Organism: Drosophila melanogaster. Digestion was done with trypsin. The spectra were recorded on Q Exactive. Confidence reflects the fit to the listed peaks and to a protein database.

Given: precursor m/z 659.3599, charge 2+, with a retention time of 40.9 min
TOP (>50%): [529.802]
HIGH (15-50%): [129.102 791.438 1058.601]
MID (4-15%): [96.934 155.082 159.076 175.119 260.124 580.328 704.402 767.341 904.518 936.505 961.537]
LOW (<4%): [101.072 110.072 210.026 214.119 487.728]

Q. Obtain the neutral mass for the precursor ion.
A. 1316.705 Da, where the mass equals 2 times (m/z − 1.00728).

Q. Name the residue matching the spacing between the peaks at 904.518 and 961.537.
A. The difference is 57.019, which corresponds to glycine (G), residue mass 57.021.

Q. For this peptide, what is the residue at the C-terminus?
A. R = arginine.

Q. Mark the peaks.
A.
- 175.119: y(1) +R
- 704.402: y(7)
- 791.438: y(8) +S
- 904.518: y(9) +I
- 961.537: y(10) +G
- 1058.601: y(11) +P
- 529.802: y(11) 2+
- 580.328: y(12) 2+ +T
- 159.076: b(2) +SA
- 260.124: b(3) +T
- 155.082: internal PG

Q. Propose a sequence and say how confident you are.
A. SATPGISGSSAVKR
Certainty: very strong, 99%
Other candidates: none in contention